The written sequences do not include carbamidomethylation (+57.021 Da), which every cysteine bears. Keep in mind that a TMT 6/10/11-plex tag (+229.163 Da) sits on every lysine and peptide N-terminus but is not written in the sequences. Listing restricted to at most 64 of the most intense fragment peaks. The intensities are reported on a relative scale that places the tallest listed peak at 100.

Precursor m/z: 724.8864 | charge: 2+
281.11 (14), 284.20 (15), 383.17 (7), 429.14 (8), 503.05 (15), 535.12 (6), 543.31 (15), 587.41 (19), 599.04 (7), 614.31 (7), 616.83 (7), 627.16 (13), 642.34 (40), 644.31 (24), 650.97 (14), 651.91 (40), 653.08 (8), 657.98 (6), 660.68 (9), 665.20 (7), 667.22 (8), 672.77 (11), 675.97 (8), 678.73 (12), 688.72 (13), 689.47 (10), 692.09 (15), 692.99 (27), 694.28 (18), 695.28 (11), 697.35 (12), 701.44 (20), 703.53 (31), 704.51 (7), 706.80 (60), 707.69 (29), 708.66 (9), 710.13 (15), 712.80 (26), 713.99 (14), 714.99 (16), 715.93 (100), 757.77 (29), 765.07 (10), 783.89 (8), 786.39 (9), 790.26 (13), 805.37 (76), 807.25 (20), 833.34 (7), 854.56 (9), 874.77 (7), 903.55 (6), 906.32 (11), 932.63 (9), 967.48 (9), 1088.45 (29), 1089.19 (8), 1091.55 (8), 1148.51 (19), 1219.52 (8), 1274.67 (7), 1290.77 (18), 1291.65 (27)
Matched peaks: 644.31 = y6 | 807.25 = y7 | 906.32 = y8 | 1091.55 = y10 | 1148.51 = y11 | 543.31 = b4 | 642.34 = b5 | 805.37 = b6 | 1088.45 = b9 | 1274.67 = b11 | 614.31 = a5 | 715.93 = p-H2O++
Suggested sequence: AGGQVYPGEVSR
Conf.: 0.99
Modified residues: only the fixed ones; Molecular formula: C60[13C]4H102N17[15N]O20; Share of listed intensity explained: 32%; Bond coverage: 7 of 11; Protein: Peroxiredoxin-4 (Prdx4, Q9Z0V5); Species: Rattus norvegicus; Measured neutral mass: 1447.758 Da; Peptide ends: one end was not made by the enzyme; Order taken from the database: G3-Q4, P7-E9, V10-S11

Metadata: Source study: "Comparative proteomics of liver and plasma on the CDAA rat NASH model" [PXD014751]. Organism of origin: Rattus norvegicus. Experimental condition: strain: Han Wistar (RjHan:WI); time: 12 weeks on diet; diet: CDAA and CSAA animals mixed in one TMT plex. The digest was prepared with trypsin. Instrument and fragmentation method: Orbitrap Fusion Lumos, CID. Low-resolution MS/MS; allow 0.5 m/z on fragment masses.